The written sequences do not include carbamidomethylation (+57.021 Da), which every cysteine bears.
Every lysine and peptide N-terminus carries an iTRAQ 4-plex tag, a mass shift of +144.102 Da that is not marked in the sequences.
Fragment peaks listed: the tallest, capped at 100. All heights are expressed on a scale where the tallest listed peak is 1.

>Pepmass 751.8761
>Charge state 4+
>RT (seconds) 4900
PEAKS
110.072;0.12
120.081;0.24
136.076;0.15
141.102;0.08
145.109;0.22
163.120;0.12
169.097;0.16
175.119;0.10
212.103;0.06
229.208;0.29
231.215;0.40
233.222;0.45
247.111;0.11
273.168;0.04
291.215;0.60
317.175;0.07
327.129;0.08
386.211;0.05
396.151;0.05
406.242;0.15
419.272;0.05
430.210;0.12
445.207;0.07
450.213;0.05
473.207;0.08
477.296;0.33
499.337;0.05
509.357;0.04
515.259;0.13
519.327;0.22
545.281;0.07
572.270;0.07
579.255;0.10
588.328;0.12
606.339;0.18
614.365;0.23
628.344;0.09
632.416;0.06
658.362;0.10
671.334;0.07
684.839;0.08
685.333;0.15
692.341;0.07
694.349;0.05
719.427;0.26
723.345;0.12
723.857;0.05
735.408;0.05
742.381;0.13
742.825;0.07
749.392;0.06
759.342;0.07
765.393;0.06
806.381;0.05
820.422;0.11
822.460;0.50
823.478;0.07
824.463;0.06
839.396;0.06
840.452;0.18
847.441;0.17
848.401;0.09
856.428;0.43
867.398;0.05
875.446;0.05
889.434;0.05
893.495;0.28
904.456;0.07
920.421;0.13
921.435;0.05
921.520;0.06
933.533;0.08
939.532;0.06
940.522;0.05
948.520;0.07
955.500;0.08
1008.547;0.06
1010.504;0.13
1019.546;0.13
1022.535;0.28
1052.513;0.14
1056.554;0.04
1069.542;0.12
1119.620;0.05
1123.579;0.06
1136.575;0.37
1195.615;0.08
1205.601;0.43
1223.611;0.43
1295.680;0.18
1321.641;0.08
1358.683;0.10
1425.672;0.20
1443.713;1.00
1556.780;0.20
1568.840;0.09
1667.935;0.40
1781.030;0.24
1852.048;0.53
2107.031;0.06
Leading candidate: QLLDHAAENSYGLPAFNVNNLEQM[+15.9949]R 0.99
Modifications: oxidation on M24
Chemical formula: C127[13C]3H202N37[15N]O42S
Explained intensity: 44%
Cleavages seen: 16 of 24
Source protein: Fructose-1,6-bisphosphate aldolase (fda, A0A1D3HPF5)
Precursor neutral mass: 3003.475 Da
Marked peaks:
1443.713 → b12
822.460 → b6
1205.601 → b10-H2O
1223.611 → b10
856.428 → y7-CH4SO
1136.575 → b9
1022.535 → b8
893.495 → b7
120.081 → imm. F
614.365 → b4
145.109 → whole tag
1556.780 → b13
1425.672 → b12-H2O
136.076 → imm. Y
685.333 → b11-NH3++
515.259 → y4-CH4SO
742.381 → y6-CH4SO
920.421 → y7
1069.542 → y9-CH4SO
110.072 → imm. H
430.210 → internal PAFN
175.119 → y1
579.255 → y4
628.344 → y5-CH4SO
1195.615 → a10
684.839 → b11-H2O++
955.500 → y8-CH4SO
692.341 → y5
806.381 → y6
450.213 → y3
499.337 → b3
273.168 → b1

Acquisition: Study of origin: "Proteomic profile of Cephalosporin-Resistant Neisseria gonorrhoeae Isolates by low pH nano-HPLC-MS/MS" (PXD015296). The sample material stems from Neisseria gonorrhoeae. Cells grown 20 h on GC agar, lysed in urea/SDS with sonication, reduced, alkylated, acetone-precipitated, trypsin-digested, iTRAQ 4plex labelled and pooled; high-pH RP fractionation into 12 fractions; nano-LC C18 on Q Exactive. Sample conditions: material: cells; medium: GC agar; time: 20 h growth; extract: whole-cell lysate, tryptic peptides; itraq channels: reference strain ATCC 49226 (114) and three cephalosporin-resistant clinical isolates (115, 116, 117). Digestion was done with trypsin. Source instrument: Q Exactive.